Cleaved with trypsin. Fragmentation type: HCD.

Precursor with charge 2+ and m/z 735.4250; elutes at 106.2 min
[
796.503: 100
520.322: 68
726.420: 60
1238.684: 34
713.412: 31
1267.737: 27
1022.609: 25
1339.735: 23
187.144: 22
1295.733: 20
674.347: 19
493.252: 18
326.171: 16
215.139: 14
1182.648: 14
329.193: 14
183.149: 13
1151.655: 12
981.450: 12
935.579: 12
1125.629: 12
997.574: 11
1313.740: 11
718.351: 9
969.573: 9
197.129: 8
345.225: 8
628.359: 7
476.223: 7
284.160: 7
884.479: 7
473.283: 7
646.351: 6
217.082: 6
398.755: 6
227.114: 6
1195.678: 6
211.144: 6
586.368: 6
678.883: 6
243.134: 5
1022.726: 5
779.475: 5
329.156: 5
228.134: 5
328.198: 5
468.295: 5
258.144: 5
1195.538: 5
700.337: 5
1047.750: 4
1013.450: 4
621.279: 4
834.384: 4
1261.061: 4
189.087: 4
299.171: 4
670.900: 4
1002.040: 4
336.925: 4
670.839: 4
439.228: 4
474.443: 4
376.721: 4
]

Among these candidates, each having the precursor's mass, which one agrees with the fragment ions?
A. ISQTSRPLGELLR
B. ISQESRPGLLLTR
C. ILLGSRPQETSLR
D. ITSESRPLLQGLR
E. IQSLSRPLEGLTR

D
Match counts for b and y ions: 3 for A, 2 for B, 3 for C, 15 for D and 2 for E.

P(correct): 99%
Fragment annotation:
ion	m/z
internal-PL-CO	183.15
a2	187.14
internal-TS	189.09
b2-H2O	197.13
internal-PL	211.14
b2	215.14
internal-SE	217.08
b3-H2O	284.16
internal-LQG	299.17
y3-NH3	328.20
y3	345.23
y7++	398.76
y8-NH3++	468.30
y4	473.28
y9++	520.32
y5	586.37
y11++	628.36
a6	646.35
b6	674.35
y12++	678.88
prec-H2O++	726.42
y7-NH3	779.48
y7	796.50
b8	884.48
y8-NH3	935.58
a9	969.57
b9	997.57
y9-NH3	1022.61
b10	1125.63
y10-NH3	1151.66
b11	1182.65
y11-NH3	1238.68
a12	1267.74
b12	1295.73
y12-NH3	1339.74